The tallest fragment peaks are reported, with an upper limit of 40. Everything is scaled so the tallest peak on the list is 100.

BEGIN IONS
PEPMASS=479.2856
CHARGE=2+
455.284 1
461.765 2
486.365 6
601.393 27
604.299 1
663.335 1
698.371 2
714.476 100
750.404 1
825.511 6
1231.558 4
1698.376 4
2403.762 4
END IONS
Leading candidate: DQIDLIIK - almost certain
Mods: none
Molecular formula: C43H76N10O14
Precursor error: +2.5 ppm
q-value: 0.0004
Protein's organism: Clostridioides difficile
Measured neutral mass: 956.557 Da
Order not shown by the fragments: D1-Q2, I7-K8
Fragment ions:
455.284,int(IDLI)
486.365,y4
601.393,y5
698.371,b6
714.476,y6
825.511,y7-NH3

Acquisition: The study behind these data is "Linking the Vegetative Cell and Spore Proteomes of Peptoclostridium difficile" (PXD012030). The sample was taken from Clostridioides difficile 630. The study compares the proteomes of Peptoclostridium difficile vegetative cells and spores. 15N-labelled vegetative cells are mixed with unlabelled spores for relative quantification of proteins shared or specific to each cell form. The sample: strain: 630; method: 15N metabolic labelling; ZIC-HILIC fractionation; nanoLC FT-ICR MS/MS. The proteins had been digested by trypsin.